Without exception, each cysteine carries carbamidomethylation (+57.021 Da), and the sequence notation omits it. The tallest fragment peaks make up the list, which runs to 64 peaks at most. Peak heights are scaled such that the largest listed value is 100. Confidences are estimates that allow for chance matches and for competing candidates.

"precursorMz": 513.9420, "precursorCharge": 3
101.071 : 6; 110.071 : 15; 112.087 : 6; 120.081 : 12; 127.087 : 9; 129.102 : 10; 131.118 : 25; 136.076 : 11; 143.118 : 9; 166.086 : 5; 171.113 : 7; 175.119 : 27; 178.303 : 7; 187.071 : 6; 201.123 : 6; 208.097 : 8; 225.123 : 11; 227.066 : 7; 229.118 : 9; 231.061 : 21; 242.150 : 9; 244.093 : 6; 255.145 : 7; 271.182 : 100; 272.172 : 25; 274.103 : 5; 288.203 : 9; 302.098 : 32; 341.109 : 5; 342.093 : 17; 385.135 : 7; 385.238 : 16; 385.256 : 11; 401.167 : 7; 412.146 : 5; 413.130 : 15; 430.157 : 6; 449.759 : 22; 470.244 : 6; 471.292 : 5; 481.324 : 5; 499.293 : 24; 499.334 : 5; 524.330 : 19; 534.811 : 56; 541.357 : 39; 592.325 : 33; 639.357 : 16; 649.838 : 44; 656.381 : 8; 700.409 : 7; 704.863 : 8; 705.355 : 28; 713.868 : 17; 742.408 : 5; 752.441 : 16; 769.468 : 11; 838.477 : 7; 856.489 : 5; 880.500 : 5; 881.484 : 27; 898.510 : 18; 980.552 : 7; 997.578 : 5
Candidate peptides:
1. IQDDAVELDLRPR | 99%
Modifications: none
Elemental formula: C65H110N20O23
Theoretical neutral mass: 1538.8053 Da
Precursor mass error: -0.7 ppm
Matched intensity: 76%
Order taken from the database: L10-R11
What each peak is: y4^2+ = 271.182, y9^2+ = 534.811, y11^2+ = 649.838, y4 = 541.357, y10^2+ = 592.325, DDA internal = 302.098, y12-17^2+ = 705.355, y7-17 = 881.484, y1 = 175.119, y2 = 272.172, y8^2+ = 499.293, y7^2+ = 449.759, DD internal = 231.061, y4-17 = 524.330, y7 = 898.510, y12^2+ = 713.868, y5-17 = 639.357, y6^2+ = 385.238, y6-17 = 752.441, b2-17 = 225.123, y6 = 769.468, AV-28 internal = 143.118, b2 = 242.150, VE internal = 229.118, y5 = 656.381, y12-18^2+ = 704.863, y2-17 = 255.145, DDAV internal = 401.167, AV internal = 171.113, y8-17 = 980.552, DA internal = 187.071, QD internal = 244.093, VE-28 internal = 201.123, imm. R-17 = 112.087, QDDA internal = 430.157, imm. Q = 101.071, y7-18 = 880.500, y8 = 997.578

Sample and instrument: Sample source (organism): Scylla paramamosain. Protein digestion was performed with trypsin. Fragmentation by HCD; spectra measured on Orbitrap Fusion Lumos.